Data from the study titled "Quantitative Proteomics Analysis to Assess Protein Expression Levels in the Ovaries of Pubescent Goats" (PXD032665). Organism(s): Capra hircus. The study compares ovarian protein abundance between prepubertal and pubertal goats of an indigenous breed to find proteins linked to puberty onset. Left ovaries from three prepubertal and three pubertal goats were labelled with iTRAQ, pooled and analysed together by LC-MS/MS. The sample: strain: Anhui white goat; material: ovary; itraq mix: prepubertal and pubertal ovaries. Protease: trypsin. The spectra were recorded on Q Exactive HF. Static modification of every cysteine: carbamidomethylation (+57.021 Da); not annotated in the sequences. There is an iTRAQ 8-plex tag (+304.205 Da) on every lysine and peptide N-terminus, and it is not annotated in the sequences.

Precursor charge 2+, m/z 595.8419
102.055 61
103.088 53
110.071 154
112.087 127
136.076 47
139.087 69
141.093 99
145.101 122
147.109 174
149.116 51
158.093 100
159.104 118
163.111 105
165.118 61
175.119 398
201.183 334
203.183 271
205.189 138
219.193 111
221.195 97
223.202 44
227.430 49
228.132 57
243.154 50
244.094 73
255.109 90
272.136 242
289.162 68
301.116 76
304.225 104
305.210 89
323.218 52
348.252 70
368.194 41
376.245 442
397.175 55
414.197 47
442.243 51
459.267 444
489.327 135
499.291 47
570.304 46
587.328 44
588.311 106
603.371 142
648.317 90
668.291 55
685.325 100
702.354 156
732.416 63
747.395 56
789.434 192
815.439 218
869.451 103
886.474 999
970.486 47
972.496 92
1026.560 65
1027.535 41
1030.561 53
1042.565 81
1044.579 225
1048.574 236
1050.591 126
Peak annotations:
immonium E 102.055
immonium R-17 112.087
y1-17 158.093
y1 175.119
y2-17 272.136
y2 289.162
int(NEG) 301.116
cleaved tag 305.210
a1 348.252
b1 376.245
int(LNEG) 414.197
y4-17 442.243
y4 459.267
b2 489.327
y5-18 570.304
parent-17^2 587.328
y5 588.311
b3 603.371
y6-17 685.325
y6 702.354
b4 732.416
b5 789.434
y7 815.439
Proposed peptide: ALNEGINR
Certainty: high
Alternative assignments: nothing close
Formula: C43[13C]7H87N16[15N]O16 | Precursor error: -2.5 ppm | Intensity explained: 41% | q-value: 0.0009